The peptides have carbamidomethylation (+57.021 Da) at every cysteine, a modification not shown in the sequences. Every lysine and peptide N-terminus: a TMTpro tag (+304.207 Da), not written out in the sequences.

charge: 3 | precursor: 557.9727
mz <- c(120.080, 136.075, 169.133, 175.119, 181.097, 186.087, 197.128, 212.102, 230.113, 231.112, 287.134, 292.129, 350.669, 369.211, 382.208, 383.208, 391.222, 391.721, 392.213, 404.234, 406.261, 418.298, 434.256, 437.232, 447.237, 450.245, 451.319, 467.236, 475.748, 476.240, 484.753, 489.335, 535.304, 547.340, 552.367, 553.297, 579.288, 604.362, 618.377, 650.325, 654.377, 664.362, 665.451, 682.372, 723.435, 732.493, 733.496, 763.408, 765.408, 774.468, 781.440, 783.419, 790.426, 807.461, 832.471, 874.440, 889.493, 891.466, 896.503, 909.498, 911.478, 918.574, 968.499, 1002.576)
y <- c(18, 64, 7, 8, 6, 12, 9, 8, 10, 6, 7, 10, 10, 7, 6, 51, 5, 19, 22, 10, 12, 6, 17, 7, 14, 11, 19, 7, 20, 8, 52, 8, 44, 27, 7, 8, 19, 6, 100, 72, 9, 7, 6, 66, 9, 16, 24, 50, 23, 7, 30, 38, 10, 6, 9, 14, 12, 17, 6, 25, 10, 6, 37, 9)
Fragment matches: [(120.08, "immonium F"), (136.08, "immonium Y"), (175.12, "y1"), (292.13, "int(YQ)"), (382.21, "y6^2"), (406.26, "a1"), (434.26, "b1"), (437.23, "y7-18^2"), (450.25, "y3"), (547.34, "b2"), (579.29, "y4"), (618.38, "b3"), (650.33, "y5"), (763.41, "y6"), (781.44, "b4"), (874.44, "y7-17"), (891.47, "y7"), (909.50, "b5")]
Best hit: ELAYQIAEQFR [99%]
Precursor mass error: +0.6 ppm; Share of listed intensity explained: 42%; Cleavages seen: 9 of 10; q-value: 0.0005; Taxon: Homo sapiens; Precursor neutral mass: 1670.896 Da; Stretches of unproven order: Q9-F10

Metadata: The sample derives from Homo sapiens. Recorded for this sample: strain: GSC456; material: glioblastoma stem cells; health: glioblastoma; fraction: 04. Proteins were digested with trypsin. Precursors were fragmented using HCD; instrument: Orbitrap Fusion Lumos.